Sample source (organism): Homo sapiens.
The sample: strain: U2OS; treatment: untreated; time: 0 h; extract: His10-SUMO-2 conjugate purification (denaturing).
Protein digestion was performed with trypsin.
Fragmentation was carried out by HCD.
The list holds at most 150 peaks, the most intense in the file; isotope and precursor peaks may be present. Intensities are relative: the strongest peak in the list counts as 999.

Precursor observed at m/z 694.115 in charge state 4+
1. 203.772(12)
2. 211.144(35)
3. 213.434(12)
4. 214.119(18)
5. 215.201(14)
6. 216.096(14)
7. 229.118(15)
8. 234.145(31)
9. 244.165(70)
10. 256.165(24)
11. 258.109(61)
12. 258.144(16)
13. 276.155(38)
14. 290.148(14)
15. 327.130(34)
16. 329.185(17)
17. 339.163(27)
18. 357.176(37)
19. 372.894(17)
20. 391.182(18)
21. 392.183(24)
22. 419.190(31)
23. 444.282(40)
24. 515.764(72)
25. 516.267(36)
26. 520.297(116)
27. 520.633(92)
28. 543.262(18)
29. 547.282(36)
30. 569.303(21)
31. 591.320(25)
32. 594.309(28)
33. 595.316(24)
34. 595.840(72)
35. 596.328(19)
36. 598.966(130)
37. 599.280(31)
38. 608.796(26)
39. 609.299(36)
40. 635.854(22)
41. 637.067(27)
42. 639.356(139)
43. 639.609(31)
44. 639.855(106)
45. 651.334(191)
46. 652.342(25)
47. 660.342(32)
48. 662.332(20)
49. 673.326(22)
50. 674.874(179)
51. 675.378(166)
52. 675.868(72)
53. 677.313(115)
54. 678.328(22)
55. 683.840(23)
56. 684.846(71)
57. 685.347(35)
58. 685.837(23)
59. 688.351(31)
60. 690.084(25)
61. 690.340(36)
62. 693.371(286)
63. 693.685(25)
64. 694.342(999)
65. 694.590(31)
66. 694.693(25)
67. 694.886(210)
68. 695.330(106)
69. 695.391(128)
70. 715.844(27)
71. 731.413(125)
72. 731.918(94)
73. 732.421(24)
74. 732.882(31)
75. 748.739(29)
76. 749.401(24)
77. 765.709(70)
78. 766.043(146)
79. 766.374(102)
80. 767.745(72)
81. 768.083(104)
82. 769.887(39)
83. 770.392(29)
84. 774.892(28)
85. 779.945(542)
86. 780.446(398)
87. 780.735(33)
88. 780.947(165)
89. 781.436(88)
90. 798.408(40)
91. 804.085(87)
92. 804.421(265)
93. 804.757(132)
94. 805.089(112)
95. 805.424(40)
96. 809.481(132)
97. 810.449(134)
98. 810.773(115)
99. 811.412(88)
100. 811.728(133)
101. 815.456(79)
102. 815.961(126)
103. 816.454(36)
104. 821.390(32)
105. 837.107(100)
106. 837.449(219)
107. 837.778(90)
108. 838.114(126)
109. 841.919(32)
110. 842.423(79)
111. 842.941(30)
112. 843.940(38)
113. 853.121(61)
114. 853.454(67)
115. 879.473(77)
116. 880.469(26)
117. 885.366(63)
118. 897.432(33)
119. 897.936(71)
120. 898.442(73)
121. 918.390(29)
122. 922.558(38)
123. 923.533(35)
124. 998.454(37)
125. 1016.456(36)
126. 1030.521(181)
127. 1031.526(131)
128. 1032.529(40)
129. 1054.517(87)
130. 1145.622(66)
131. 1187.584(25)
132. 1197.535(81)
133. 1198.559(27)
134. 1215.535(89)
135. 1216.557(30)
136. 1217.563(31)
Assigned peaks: 595.840 = y11(2+) | 639.356 = y12(2+) | 674.874 = y13(2+) | 731.413 = y14(2+) | 779.945 = y15(2+) | 520.297 = y15(3+) | 815.456 = y16(2+) | 879.473 = y17(2+) | 748.739 = y21(3+) | 767.745 = y22(3+) | 810.449 = y23(3+) | 853.121 = y24(3+) | 1016.456 = b9 | 1215.535 = b11 | 897.936 = b18(2+) | 749.401 = y6-18 | 327.130 = b3-18 | 885.366 = b8-18 | 998.454 = b9-18 | 1197.535 = b11-18 | 599.280 = b11-18(2+) | 216.096 = internal ASG | 520.633 = y15(3+)+i | 639.855 = y12(2+)+i | 675.378 = y13(2+)+i | 731.918 = y14(2+)+i | 732.421 = y14(2+)+2i | 768.083 = y22(3+)+i | 780.446 = y15(2+)+i | 780.947 = y15(2+)+2i | 815.961 = y16(2+)+i | 853.454 = y24(3+)+i | 898.442 = b18(2+)+i
Top hit: ESQQGC[+57.0215]RGLQAPLASGGPVLGREHLR - 90%
PTMs: carbamidomethylation on C6 | Formula: C115H193N41O37S | Theoretical neutral mass: 2772.4202 Da | Bonds covered: 12 of 25 | Organism: Homo sapiens | Precursor neutral mass: 2772.431 Da